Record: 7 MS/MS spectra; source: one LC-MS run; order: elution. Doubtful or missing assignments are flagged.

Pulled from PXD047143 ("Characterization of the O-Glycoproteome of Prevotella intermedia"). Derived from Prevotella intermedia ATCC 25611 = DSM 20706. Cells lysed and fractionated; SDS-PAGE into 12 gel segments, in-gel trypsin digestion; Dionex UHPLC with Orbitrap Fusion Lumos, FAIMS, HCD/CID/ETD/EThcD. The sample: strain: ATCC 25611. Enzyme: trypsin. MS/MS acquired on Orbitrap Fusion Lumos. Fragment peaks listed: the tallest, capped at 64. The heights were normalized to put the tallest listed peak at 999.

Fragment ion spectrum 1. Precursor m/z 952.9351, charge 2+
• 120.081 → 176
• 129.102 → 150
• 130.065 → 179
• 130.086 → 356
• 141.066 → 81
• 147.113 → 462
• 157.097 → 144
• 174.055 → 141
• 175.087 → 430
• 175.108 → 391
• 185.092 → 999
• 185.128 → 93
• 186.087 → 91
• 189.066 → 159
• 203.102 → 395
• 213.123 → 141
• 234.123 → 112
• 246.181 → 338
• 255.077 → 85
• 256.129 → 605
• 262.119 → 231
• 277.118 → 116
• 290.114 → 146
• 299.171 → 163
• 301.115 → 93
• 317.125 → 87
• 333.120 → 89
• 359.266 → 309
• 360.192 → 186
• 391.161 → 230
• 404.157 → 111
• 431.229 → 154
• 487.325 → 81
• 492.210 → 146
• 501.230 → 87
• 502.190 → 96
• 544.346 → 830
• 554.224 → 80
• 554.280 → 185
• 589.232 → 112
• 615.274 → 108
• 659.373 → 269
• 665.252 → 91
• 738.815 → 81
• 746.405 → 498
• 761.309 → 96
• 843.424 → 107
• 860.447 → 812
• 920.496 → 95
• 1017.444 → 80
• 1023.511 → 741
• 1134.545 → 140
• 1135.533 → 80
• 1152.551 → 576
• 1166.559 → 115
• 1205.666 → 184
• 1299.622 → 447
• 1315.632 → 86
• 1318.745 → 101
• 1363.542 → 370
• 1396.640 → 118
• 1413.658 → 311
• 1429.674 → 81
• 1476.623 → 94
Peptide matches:
1. TTAW[Dioxidation]NFEYNSDGQLVK (prob. 0.90)
Precursor mass error: -1.7 ppm; Cleavages seen: 13 of 15; Precursor neutral mass: 1903.856 Da; Residues the ladder does not order: A3-W4
Ions assigned: 120.081 imm(F) | 129.102 y1-H2O | 130.086 y1-NH3 | 147.113 y1 | 175.108 a2 | 185.092 b2-H2O | 186.087 int(GQ) | 203.102 b2 | 234.123 int(NF-CO) | 246.181 y2 | 256.129 b3-H2O | 262.119 int(NF) | 277.118 int(FE) | 290.114 int(AW[Dioxidation]) | 299.171 int(GQL) | 301.115 int(DGQ) | 333.120 int(W[Dioxidation]N) | 359.266 y3 | 391.161 int(TAW[Dioxidation]) | 404.157 int(AW[Dioxidation]N) | 487.325 y4 | 492.210 b4 | 544.346 y5 | 554.224 int(NFEY) | 659.373 y6 | 746.405 y7 | 843.424 y8-NH3 | 860.447 y8 | 1023.511 y9 | 1134.545 y10-H2O | 1135.533 y10-NH3 | 1152.551 y10 | 1299.622 y11 | 1396.640 y12-NH3 | 1413.658 y12

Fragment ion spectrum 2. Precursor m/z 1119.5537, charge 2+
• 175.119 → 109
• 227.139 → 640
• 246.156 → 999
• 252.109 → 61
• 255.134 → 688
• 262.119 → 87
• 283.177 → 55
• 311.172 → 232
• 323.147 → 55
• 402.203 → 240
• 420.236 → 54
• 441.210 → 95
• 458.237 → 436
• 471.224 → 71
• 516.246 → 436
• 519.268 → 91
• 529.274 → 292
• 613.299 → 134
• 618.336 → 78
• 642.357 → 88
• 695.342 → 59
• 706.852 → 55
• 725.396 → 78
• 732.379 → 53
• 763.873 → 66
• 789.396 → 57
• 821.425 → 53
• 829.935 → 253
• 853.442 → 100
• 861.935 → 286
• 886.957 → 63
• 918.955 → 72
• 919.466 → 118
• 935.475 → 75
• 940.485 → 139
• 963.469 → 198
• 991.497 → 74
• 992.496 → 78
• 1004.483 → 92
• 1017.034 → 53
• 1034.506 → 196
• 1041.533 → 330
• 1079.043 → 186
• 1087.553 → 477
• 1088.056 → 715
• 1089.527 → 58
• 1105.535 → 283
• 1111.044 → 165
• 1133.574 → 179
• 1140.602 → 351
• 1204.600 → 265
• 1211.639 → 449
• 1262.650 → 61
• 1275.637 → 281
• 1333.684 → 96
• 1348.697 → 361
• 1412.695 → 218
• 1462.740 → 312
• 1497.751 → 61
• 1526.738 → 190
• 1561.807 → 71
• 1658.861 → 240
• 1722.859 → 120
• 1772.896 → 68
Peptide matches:
1. [Delta:H(2)C(2)]-DIFNPVNHAVTSQM[Oxidation]IAPDAR (prob. 0.85)
Precursor mass error: +1.3 ppm; Cleavages seen: 16 of 19; Precursor neutral mass: 2237.093 Da; Residues the ladder does not order: D1-I2, S12-Q13, P17-D18
Ions assigned: 175.119 y1 | 227.139 a2 | 246.156 y2 | 252.109 int(NH) | 255.134 b2 | 262.119 int(FN) | 311.172 int(NPV) | 323.147 int(NHA) | 402.203 b3 | 441.210 y4-NH3 | 458.237 y4 | 516.246 b4 | 519.268 int(PVNHA) | 529.274 y5 | 613.299 b5 | 618.336 int(PVNHAV) | 642.357 y6 | 695.342 b6-NH3 | 706.852 y13^2 | 725.396 y7-CH4SO | 763.873 y14^2 | 789.396 y7 | 829.935 y16-CH4SO^2 | 861.935 y16^2 | 886.957 y17-CH4SO^2 | 918.955 y17^2 | 935.475 a8 | 940.485 y9-CH4SO | 963.469 b8 | 992.496 y18^2 | 1004.483 y9 | 1034.506 b9 | 1041.533 y10-CH4SO | 1087.553 prec-CH4SO^2 | 1088.056 prec-CH4SO^2 13C | 1105.535 y10 | 1111.044 prec-NH3^2 | 1133.574 b10 | 1140.602 y11-CH4SO | 1204.600 y11 | 1211.639 y12-CH4SO | 1275.637 y12 | 1348.697 y13-CH4SO | 1412.695 y13 | 1462.740 y14-CH4SO | 1526.738 y14 | 1561.807 y15-CH4SO | 1658.861 y16-CH4SO | 1722.859 y16 | 1772.896 y17-CH4SO

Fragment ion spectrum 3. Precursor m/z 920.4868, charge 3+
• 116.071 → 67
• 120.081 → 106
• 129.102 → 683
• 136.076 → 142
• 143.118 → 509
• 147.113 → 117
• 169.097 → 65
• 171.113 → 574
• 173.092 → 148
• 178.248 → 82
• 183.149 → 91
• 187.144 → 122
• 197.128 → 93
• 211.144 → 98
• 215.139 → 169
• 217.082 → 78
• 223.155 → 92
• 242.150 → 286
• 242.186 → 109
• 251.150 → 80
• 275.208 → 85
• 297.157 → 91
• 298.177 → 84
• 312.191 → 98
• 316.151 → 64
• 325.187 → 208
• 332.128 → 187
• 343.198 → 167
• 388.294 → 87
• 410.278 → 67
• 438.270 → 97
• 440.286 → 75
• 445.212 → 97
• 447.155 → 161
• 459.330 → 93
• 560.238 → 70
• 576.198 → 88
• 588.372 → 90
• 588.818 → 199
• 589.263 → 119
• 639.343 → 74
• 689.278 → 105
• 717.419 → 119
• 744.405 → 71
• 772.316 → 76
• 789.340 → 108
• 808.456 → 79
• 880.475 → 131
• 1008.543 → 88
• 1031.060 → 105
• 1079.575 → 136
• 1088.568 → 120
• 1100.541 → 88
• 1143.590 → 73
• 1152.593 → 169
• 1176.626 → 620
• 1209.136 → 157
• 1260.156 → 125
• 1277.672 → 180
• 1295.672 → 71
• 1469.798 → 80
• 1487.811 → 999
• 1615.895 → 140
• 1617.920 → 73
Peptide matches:
1. GLATLE[Methyl]DGMEIKPLTPAQYEEALKK (prob. 0.40)
2. GLATLEDGME[Methyl]IKPLTPAQYEEALKK (prob. 0.35)
3. GLATLED[Methyl]GMEIKPLTPAQYEEALKK (prob. 0.10)
The site of the modification is ambiguous.
Precursor neutral mass: 2758.439 Da
Ions assigned for the first candidate: 129.102 y1-H2O | 136.076 imm(Y) | 143.118 a2 | 147.113 y1 | 169.097 int(PA) | 171.113 b2 | 173.092 int(AT) | 183.149 int(PL-CO) | 187.144 int(TL-CO) | 197.128 int(TL-H2O) | 211.144 int(PL) | 215.139 int(TL) | 242.150 b3 | 242.186 int(IK) | 275.208 y2 | 297.157 int(PAQ) | 312.191 int(PLT) | 325.187 b4-H2O | 343.198 b4 | 388.294 y3 | 438.270 b5-H2O | 440.286 int(KPLT) | 447.155 int(E[Methyl]DGM) | 459.330 y4 | 588.372 y5 | 588.818 y10^2 | 589.263 int(PAQYE) | 639.343 y11^2 | 717.419 y6 | 744.405 y13^2 | 808.456 y14^2 | 880.475 y7 | 1008.543 y8 | 1079.575 y9 | 1143.590 y20-H2O^2 | 1152.593 y20^2 | 1176.626 y10 | 1209.136 y21^2 | 1277.672 y11 | 1469.798 y13-H2O | 1487.811 y13 | 1615.895 y14

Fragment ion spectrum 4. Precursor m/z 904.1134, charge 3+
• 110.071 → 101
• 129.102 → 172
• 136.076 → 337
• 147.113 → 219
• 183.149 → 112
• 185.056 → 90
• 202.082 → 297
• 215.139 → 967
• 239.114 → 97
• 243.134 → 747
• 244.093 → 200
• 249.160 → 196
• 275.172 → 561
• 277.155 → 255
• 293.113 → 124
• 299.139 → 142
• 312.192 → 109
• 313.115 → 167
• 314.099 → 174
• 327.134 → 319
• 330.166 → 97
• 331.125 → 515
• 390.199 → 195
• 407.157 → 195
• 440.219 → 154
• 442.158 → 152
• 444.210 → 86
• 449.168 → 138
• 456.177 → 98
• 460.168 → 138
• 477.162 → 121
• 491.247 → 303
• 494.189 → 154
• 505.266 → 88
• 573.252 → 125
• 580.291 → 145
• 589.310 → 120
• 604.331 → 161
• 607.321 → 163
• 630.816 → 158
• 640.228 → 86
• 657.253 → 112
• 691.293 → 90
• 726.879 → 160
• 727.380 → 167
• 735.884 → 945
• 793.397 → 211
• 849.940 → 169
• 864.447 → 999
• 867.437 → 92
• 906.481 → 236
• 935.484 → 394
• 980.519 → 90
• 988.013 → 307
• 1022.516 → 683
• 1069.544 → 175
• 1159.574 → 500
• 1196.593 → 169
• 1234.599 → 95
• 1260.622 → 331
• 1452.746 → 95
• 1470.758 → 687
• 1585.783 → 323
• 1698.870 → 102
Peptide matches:
1. IESNEYYLIDPLTHSAPYLTN[Deamidated]GAK (prob. 0.99)
Precursor mass error: +0.4 ppm; Cleavages seen: 19 of 23; Precursor neutral mass: 2709.318 Da; Residues the ladder does not order: I1-E2, P11-L12, P17-Y18, G22-A23
Ions assigned: 110.071 imm(H) | 129.102 y1-H2O | 136.076 imm(Y) | 147.113 y1 | 202.082 int(SN) | 215.139 a2 | 239.114 int(TH) | 243.134 b2 | 244.093 int(NE) | 249.160 int(YL-CO) | 275.172 y3 | 277.155 int(YL) | 293.113 int(EY) | 299.139 int(YY-CO) | 312.192 int(PLT) | 313.115 int(ESN-H2O) | 327.134 int(YY) | 330.166 b3 | 331.125 int(ESN) | 390.199 y4 | 407.157 int(NEY) | 440.219 int(YYL) | 444.210 b4 | 456.177 int(EYY) | 460.168 int(ESNE) | 491.247 y5 | 494.189 int(SNEY) | 505.266 int(YLID) | 573.252 b5 | 580.291 y11^2 | 604.331 y6 | 607.321 int(PLTHSA) | 630.816 y12^2 | 726.879 y14-H2O^2 | 727.380 y14-H2O^2 13C | 735.884 y14^2 | 793.397 y15^2 | 849.940 y16^2 | 864.447 y8 | 906.481 y17^2 | 935.484 y9 | 988.013 y18^2 | 1022.516 y10 | 1069.544 y19^2 | 1159.574 y11 | 1234.599 y22^2 | 1260.622 y12 | 1452.746 y14-H2O | 1470.758 y14 | 1585.783 y15 | 1698.870 y16

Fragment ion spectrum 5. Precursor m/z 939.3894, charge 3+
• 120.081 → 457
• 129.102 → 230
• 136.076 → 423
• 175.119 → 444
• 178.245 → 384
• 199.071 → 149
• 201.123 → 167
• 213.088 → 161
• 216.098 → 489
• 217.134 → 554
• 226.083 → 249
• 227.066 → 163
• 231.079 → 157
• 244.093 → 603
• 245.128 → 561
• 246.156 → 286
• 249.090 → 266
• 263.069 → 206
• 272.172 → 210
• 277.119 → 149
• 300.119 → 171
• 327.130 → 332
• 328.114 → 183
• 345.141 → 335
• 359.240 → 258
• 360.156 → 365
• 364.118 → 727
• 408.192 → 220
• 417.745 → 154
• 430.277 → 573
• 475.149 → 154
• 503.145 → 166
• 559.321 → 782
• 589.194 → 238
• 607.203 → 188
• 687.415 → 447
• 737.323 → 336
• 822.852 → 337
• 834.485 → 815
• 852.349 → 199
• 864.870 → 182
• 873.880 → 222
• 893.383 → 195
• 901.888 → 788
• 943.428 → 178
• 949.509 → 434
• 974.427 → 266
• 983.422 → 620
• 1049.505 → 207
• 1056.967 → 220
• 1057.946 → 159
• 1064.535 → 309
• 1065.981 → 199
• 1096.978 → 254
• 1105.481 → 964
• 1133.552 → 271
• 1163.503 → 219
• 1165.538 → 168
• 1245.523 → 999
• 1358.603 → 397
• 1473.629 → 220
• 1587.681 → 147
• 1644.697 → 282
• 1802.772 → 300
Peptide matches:
1. NETM[Oxidation]DPFYGTSNDIC[Trioxidation]DDFKEALAR (prob. 0.80)
Precursor neutral mass: 2815.146 Da
Ions assigned: 120.081 imm(F) | 136.076 imm(Y) | 175.119 y1 | 213.088 int(DP) | 216.098 a2 | 217.134 int(PF-CO) | 226.083 b2-H2O | 227.066 b2-NH3 | 231.079 int(TM[Oxidation]-H2O) | 244.093 b2 | 245.128 int(PF) | 246.156 y2 | 249.090 int(TM[Oxidation]) | 263.069 int(M[Oxidation]D) | 327.130 b3-H2O | 328.114 b3-NH3 | 345.141 b3 | 359.240 y3 | 360.156 int(DPF) | 364.118 int(TM[Oxidation]D) | 408.192 int(PFY) | 417.745 y7^2 | 430.277 y4 | 475.149 b4-NH3 | 559.321 y5 | 589.194 b5-H2O | 607.203 b5 | 687.415 y6 | 822.852 y14^2 | 834.485 y7 | 864.870 y15-NH3^2 | 893.383 y16-NH3^2 | 901.888 y16^2 | 949.509 y8 | 974.427 y17-H2O^2 | 983.422 y17^2 | 1056.967 y18^2 | 1064.535 y9 | 1096.978 y19-NH3^2 | 1105.481 y19^2 | 1802.772 y16

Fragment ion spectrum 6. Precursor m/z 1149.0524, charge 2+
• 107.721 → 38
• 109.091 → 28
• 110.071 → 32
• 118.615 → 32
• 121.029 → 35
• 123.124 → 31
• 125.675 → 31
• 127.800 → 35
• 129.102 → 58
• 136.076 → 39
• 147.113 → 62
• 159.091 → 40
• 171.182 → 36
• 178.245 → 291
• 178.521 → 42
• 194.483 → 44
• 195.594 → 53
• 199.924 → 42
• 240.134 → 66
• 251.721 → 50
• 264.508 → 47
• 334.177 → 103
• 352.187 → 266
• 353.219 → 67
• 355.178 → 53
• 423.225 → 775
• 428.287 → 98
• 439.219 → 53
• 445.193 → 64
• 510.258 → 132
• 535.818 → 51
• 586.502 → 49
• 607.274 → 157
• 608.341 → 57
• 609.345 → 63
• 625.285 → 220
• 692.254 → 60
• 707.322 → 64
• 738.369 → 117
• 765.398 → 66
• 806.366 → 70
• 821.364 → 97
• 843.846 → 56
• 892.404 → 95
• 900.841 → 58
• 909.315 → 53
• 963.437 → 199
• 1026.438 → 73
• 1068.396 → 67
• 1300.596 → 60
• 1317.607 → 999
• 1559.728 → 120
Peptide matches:
1. QTLAND[Dehydrated]IEIPAWAANSQSEEK (prob. 0.30)
2. QT[Dehydrated]LANDIEIPAWAANSQSEEK (prob. 0.10)
The site of the modification is ambiguous.
Precursor neutral mass: 2296.090 Da
Ions assigned for the first candidate: 129.102 y1-H2O | 147.113 y1 | 159.091 imm(W) | 355.178 int(PAW) | 707.322 y6 | 738.369 b7 | 821.364 y7 | 892.404 y8 | 963.437 y9 | 1317.607 y12 | 1559.728 y14

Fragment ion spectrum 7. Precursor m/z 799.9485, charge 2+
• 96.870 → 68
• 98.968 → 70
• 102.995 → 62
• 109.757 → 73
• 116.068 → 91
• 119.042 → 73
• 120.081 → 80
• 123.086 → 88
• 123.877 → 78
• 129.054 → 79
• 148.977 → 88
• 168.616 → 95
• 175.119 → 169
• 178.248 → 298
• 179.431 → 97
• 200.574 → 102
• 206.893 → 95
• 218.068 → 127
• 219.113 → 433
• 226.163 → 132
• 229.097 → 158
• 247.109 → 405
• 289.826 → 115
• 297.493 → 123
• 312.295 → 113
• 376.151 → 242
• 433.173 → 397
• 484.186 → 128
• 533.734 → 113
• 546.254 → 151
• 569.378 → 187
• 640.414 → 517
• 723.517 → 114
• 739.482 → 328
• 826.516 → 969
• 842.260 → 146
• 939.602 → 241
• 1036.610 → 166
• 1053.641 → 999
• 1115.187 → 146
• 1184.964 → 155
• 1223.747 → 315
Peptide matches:
1. [Acetyl]-GFEGINLSVAPLALR (prob. 0.90)
Precursor mass error: -0.2 ppm; Cleavages seen: 10 of 14; Precursor neutral mass: 1597.882 Da; Residues the ladder does not order: G1-F2, P11-L14
Ions assigned: 120.081 imm(F) | 175.119 y1 | 219.113 a2 | 229.097 b2-H2O | 247.109 b2 | 376.151 b3 | 433.173 b4 | 546.254 b5 | 569.378 y5 | 640.414 y6 | 739.482 y7 | 826.516 y8 | 939.602 y9 | 1036.610 y10-NH3 | 1053.641 y10 | 1223.747 y12